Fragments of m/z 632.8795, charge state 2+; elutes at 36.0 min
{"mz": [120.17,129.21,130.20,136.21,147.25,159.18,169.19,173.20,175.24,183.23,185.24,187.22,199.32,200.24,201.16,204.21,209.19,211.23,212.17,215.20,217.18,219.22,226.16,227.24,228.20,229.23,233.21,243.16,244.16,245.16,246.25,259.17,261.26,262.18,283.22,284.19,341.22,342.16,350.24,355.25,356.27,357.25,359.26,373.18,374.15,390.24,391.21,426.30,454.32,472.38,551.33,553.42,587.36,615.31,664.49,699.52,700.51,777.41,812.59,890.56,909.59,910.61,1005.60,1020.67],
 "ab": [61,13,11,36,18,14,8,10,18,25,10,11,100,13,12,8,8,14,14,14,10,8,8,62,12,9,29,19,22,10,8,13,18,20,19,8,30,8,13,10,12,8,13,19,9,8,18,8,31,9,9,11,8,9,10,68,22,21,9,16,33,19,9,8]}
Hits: {"LLEPLPNEIVK": 0.99}
Modifications: none; Molecular formula: C59H101N13O17; Calculated monoisotopic mass: 1263.7438 Da; Explained intensity: 39%; Bonds covered: 7 of 10; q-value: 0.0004; Protein's organism: Apis mellifera; Residues whose order the peaks leave open: P6-N7, I9-V10
Ion assignments: 129.21 is y1-18 | 147.25 is y1 | 199.32 is a2 | 209.19 is b2-18 | 227.24 is b2 | 341.22 is y3-18 | 350.24 is y6^2 | 356.27 is b3 | 359.26 is y3 | 699.52 is y6 | 700.51 is y6 isotope | 777.41 is b7 | 812.59 is y7 | 909.59 is y8 | 910.61 is y8 isotope | 1020.67 is y9-18

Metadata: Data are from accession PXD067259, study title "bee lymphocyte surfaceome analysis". organism=Apis mellifera. Conditions of this sample: material: hemocytes; extract: cell-surface tryptic shaving peptides. Proteolysis: trypsin. Setup: Orbitrap Exploris 240, HCD. The fragment scans are low resolution (about ±0.5 m/z).